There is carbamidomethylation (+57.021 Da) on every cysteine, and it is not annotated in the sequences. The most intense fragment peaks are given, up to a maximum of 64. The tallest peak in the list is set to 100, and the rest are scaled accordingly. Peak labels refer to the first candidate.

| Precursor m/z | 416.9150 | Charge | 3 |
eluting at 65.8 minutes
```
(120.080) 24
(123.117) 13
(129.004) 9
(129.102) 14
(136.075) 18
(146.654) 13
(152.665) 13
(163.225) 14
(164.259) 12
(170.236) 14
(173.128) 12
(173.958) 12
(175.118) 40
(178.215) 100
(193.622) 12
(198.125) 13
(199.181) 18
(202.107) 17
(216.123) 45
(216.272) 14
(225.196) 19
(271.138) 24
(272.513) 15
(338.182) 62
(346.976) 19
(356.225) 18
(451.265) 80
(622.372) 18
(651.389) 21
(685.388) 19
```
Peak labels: {"y1 +R": 175.118, "y2 +Y": 338.182, "y3 +L": 451.265, "y5 +SL": 651.389, "b2 +IK(gg)": 356.225, "b5 +IES": 685.388, "Imm-Y": 136.075}
Call: IK(gg)IESLLYR
Probability correct: 99%
Could also be: n/a
Mods: a diglycine remnant of ubiquitin on K2 | Elemental formula: C57H97N15O16 | Mass error: -0.5 ppm | Matched intensity: 36% | From protein: Probable helicase with zinc finger domain (HELZ, P42694) | Species: Homo sapiens

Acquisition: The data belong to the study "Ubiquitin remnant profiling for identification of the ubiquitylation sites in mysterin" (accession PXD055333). The sample derives from Homo sapiens. Sample details: strain: HEK293T; material: cells; genotype: mysterin wild type overexpression; extract: K-ε-GG ubiquitin remnant peptide enrichment. Digested with trypsin. MS/MS on Orbitrap Fusion Lumos, fragmentation by HCD.